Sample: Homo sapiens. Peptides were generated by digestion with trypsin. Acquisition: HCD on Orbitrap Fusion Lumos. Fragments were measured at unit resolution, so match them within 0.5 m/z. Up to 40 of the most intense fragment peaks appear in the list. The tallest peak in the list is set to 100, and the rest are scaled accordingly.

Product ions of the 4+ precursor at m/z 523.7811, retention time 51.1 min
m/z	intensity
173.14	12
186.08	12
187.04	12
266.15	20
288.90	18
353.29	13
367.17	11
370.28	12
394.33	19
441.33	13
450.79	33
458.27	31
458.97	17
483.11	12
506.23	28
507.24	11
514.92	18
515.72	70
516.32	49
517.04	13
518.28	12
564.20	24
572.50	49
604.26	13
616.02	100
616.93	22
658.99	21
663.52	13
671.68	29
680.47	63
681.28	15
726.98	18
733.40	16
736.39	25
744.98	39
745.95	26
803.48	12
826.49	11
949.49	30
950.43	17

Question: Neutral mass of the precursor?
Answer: Mass (neutral) 2091.095 Da, computed as (m/z − 1.00728) × 4.

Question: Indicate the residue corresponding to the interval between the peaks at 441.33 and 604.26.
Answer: gap=162.93; residue=tyrosine (Y); residue mass=163.06

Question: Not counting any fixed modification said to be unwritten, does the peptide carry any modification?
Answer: None.

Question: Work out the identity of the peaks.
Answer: 367.17 b(6)^2, 394.33 y(6)^2, 441.33 b(4), 458.27 y(7)^2, 515.72 y(8)^2, 572.50 y(9)^2, 604.26 b(5), 616.02 y(10)^2, 680.47 y(11)^2, 733.40 b(6), 744.98 y(12)^2, 826.49 y(13)^2, 949.49 b(8), 950.43 b(8) iso1

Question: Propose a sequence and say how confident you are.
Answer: VKNVYEESLDQLETLRR (very strong)

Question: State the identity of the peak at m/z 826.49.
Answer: m/z 826.49 is assigned as y(13)^2, that is, the last 13 residues (YEESLDQLETLRR), charge 2+.